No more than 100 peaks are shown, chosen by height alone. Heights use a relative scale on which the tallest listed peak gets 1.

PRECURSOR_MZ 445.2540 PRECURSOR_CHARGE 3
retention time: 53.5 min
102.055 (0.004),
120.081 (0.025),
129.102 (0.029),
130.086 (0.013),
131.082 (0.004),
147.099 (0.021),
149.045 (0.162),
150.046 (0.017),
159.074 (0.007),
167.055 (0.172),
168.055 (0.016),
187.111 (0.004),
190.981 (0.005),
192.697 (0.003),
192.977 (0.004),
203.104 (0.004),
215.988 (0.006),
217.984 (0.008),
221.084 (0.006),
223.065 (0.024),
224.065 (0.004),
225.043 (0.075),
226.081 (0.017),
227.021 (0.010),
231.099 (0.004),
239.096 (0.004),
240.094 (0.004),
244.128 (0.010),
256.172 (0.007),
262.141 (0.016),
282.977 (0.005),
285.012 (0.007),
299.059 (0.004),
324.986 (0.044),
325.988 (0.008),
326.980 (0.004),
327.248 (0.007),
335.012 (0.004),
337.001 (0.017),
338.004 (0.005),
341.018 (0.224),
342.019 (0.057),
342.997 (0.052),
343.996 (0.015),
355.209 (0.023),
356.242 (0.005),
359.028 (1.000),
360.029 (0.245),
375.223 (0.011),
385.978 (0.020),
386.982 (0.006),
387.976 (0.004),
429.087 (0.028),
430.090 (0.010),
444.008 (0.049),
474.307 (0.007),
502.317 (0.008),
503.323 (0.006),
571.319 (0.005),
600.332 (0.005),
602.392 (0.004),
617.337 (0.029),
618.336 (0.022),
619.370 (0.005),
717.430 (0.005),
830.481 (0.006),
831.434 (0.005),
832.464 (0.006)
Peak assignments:
b2-NH3++: 120.081
y1-H2O: 129.102
y1-NH3: 130.086
y2-H2O: 244.128
b2: 256.172
y2: 262.141
a3: 327.248
y3: 375.223
b4: 502.317
y5-H2O: 600.332
b5: 617.337
b5 isotope: 618.336
b7: 831.434
Match: RVVFDVDKIDK (prob. 90%)
Monoisotopic mass: 1332.7402 Da | Precursor error: +0.0 ppm | Intensity explained: 7% | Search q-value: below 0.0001 | From protein: Anaerobic ribonucleoside-triphosphate reductase (nrdD, A0A0H2ZR20) | Protein positions: 23-33 | Taxon: Streptococcus pneumoniae | Precursor neutral mass: 1332.740 Da | Order not shown by the fragments: R1-V2, V3-F4, V6-D7, D10-K11

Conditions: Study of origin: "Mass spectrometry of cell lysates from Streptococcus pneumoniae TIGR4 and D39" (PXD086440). Species listed for the study: Streptococcus pneumoniae TIGR4 and Streptococcus pneumoniae D39. Conditions of this sample: strain: TIGR4; genotype: wild type; material: cell lysate; extract: size-exclusion fractions 4-5, >10 kDa, SDS-PAGE band. Protease for the digest: trypsin. Instrument: Q Exactive HF.